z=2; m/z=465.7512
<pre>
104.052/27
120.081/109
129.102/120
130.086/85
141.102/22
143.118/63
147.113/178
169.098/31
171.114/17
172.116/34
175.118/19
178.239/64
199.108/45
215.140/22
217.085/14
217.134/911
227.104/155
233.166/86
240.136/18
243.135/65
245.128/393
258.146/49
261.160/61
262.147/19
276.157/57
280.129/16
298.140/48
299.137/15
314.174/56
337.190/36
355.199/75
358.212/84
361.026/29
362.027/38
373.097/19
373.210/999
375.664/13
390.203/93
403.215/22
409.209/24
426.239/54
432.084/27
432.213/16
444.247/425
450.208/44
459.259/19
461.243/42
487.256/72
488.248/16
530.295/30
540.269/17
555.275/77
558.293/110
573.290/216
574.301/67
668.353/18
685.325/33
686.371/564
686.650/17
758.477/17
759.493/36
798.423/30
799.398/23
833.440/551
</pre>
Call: PFLEAPEK
Reliability: near certain
Mods: none
Formula: C44H67N9O13
Calculated monoisotopic mass: 929.4858 Da
Error: +2.2 ppm
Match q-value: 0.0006
Peptide ends: one end was not made by the enzyme
Stretches of unproven order: none
Fragment annotation:
- y1, 147.113
- y2, 276.157
- y3, 373.210
- y4, 444.247
- y5, 573.290
- y6, 686.371
- y7, 833.440
- b2, 245.128
- b3, 358.212
- b4, 487.256
- b5, 558.293
- y1-H2O, 129.102
- y1-NH3, 130.086
- y2-H2O, 258.146
- y3-H2O, 355.199
- y4-H2O, 426.239
- y5-H2O, 555.275
- y6-H2O, 668.353
- a2, 217.134
- a4, 459.259
- a5, 530.295
- internal-AP-CO, 141.102
- internal-AP, 169.098
- internal-PE-CO, 199.108
- internal-LE-CO, 215.140
- internal-PE, 227.104
- internal-FL-CO, 233.166
- internal-LE, 243.135
- internal-FL, 261.160
- internal-EAP-H2O, 280.129
- internal-EAP, 298.140
- internal-LEA, 314.174
- internal-FLE, 390.203
- internal-FLEA, 461.243
- immonium F, 120.081

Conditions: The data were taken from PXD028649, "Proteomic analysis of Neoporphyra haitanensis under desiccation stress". The material is from Pyropia haitanensis. Freeze-dried thalli lysed in SDT buffer, acetone-precipitated, trypsin-digested, desalted; peptides fractionated and analysed by nano-LC (Easy-nLC 1200, PepMap C18) MS/MS on an Orbitrap Fusion Lumos; label-free quantification. Recorded for this sample: material: thalli; treatment: desiccation to 5% relative water content. Proteins were cut into peptides with trypsin. Fragmentation: HCD; instrument: Orbitrap Fusion Lumos.